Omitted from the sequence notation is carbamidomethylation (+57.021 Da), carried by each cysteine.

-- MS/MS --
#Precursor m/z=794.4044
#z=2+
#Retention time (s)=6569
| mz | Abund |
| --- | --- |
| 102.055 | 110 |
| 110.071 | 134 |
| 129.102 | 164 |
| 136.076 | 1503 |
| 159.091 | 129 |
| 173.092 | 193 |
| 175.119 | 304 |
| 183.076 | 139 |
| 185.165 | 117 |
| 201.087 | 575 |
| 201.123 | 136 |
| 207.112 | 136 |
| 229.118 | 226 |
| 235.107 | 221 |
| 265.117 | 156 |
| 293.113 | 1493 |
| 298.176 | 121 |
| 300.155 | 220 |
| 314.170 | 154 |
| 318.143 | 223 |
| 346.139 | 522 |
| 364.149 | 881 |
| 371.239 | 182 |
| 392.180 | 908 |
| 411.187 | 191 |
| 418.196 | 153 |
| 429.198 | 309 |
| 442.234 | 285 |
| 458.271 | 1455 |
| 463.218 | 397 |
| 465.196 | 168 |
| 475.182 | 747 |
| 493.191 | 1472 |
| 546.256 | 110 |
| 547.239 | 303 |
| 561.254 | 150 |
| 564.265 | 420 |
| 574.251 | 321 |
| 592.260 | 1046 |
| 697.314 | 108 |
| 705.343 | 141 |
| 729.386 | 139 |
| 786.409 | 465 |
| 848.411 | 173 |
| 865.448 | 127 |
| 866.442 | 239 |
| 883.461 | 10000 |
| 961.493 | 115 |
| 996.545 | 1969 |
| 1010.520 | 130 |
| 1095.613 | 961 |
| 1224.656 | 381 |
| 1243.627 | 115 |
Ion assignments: 883.46 [y9], 996.55 [y10], 136.08 [immonium Y], 293.11 [int. YE], 493.19 [b4], 458.27 [y4], 592.26 [b5], 1095.61 [y11], 392.18 [int. YEV], 364.15 [b3], 475.18 [b4-H2O], 201.09 [b2], 346.14 [b3-H2O], 786.41 [y8], 564.27 [a5], 463.22 [int. AYEV], 1224.66 [y12], 574.25 [b5-H2O], 175.12 [y1], 442.23 [y9++], 866.44 [y9-NH3], 229.12 [int. EV], 235.11 [int. AY], 173.09 [a2], 371.24 [y3], 465.20 [a4], 265.12 [int. YE-CO], 705.34 [b6], 729.39 [y7], 183.08 [b2-H2O], 207.11 [int. AY-CO], 201.12 [int. EV-CO], 865.45 [y9-H2O], 102.06 [a1]
ID: EAYEVIPGGVDSPVR
Match confidence: high
PTMs: none | Molecular formula: C70H110N18O24 | Bonds covered: 10 of 14 | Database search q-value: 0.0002 | Observed mass: 1586.794 Da

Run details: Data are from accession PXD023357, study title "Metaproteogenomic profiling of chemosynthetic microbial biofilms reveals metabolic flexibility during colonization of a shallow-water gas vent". Experimental condition: organism: microbial mat metagenome (Epsilon- and Gammaproteobacteria); material: filamentous microbial biofilm; setting: shallow-water marine gas vent, about 3 m depth; extract: total protein, Laemmli buffer and urea, in-gel trypsin digest; method: label-free nanoLC-MS/MS, C18, Q Exactive HF, data-dependent acquisition. The peptides result from digestion with trypsin.